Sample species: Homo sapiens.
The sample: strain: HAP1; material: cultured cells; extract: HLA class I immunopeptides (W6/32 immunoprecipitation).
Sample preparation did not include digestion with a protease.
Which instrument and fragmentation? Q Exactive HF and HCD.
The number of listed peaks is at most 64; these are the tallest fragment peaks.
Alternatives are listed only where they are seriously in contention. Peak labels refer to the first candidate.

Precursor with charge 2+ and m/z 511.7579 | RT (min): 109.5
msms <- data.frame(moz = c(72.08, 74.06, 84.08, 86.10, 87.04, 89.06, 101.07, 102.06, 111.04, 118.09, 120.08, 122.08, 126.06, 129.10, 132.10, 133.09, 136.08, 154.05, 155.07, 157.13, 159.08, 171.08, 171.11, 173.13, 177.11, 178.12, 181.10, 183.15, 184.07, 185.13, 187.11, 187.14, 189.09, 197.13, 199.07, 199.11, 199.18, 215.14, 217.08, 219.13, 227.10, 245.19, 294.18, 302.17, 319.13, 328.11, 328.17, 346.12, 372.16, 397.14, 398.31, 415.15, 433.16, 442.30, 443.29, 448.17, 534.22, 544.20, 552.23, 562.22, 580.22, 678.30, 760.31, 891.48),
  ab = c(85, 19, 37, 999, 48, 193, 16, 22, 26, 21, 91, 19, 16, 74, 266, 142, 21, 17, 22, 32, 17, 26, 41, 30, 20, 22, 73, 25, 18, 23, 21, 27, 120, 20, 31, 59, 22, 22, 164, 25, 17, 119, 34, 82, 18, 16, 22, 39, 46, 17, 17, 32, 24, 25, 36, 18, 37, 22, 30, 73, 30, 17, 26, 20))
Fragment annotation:
- y(1), 132.10
- y(2), 245.19
- y(4), 443.29
- b(2), 217.08
- b(3), 346.12
- b(4), 433.16
- b(5), 580.22
- b(2)-H2O, 199.07
- b(3)-H2O, 328.11
- b(4)-H2O, 415.15
- b(5)-H2O, 562.22
- b(7)-H2O, 760.31
- a(2), 189.09
- a(5), 552.23
- int(PT-CO), 171.11
- int(PT-H2O), 181.10
- int(TL-CO), 187.14
- int(TL-H2O), 197.13
- int(PT), 199.11
- int(TL), 215.14
- Imm-T, 74.06
- Imm-L/I, 86.10
- Imm-E, 102.06
- Imm-F, 120.08
Best candidate: SEESFPTLL
Probability: 0.99
Mods: none | Theoretical neutral mass: 1021.4968 Da | Matched intensity: 63% | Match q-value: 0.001 | Species: Homo sapiens